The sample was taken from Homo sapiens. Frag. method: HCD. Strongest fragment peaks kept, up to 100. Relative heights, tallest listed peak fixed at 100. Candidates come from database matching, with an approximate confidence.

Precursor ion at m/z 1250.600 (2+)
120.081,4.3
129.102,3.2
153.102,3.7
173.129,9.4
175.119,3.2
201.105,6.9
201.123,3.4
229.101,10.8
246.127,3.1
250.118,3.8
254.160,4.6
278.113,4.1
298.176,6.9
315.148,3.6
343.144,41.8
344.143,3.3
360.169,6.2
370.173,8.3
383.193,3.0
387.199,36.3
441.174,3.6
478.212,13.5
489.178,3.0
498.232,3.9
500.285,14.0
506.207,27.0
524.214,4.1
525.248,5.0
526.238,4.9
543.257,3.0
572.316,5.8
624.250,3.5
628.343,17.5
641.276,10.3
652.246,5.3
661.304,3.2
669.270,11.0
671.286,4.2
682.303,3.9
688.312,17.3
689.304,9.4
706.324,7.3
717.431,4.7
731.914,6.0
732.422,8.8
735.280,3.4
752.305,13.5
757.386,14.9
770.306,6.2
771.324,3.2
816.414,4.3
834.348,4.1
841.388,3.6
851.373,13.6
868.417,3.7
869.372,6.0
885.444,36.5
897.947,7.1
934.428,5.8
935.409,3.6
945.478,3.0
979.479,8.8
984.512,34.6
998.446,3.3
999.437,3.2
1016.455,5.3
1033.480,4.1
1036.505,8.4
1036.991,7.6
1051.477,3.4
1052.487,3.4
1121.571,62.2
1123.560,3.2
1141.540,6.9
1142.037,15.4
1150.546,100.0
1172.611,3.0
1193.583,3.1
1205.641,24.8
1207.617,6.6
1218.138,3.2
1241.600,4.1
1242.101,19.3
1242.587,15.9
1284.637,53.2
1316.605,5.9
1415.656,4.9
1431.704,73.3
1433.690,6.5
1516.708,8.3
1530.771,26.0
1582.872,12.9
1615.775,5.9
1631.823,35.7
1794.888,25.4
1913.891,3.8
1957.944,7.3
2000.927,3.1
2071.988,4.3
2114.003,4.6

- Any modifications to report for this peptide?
  No, none.

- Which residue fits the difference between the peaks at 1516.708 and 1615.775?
  The observed gap, 99.067, agrees with the residue mass of valine (V), 99.068.

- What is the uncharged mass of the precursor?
  Evaluating 2 × (m/z − 1.00728) gives 2499.185 Da.

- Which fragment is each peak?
  120.081  imm F
173.129  a2
201.105  int. PM-CO
201.123  b2
229.101  int. PM
250.118  int. NY-CO
254.160  int. PR
278.113  int. NY
298.176  b3
343.144  int. PMN
370.173  y3-NH3
387.199  y3
441.174  int. NYY
500.285  y4
506.207  int. PMNY
525.248  b5-H2O
526.238  b5-NH3
543.257  b5
628.343  y5
669.270  int. PMNYY
688.312  b6-H2O
689.304  b6-NH3
706.324  b6
757.386  y6
816.414  y13(2+)
851.373  b7-H2O
868.417  y7-NH3
885.444  y7
897.947  y14(2+)
979.479  y15(2+)
984.512  y8
1036.505  y16(2+)
1052.487  b9-NH3
1121.571  y9
1141.540  y18-H2O(2+)
1142.037  y18-NH3(2+)
1150.546  y18(2+)
1241.600  precursor-H2O(2+)
1242.101  precursor-NH3(2+)
1284.637  y10
1431.704  y11
1516.708  b12
1530.771  y12
1615.775  b13
1631.823  y13
1794.888  y14
1957.944  y15
2000.927  b16
2071.988  y16
2114.003  b17

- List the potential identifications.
  SLPMNYYTVFYHVQEQLPRD
Probability: 0.99

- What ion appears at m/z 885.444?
  The signal at m/z 885.444 corresponds to y7, namely the last 7 residues (QEQLPRD), charge 1+.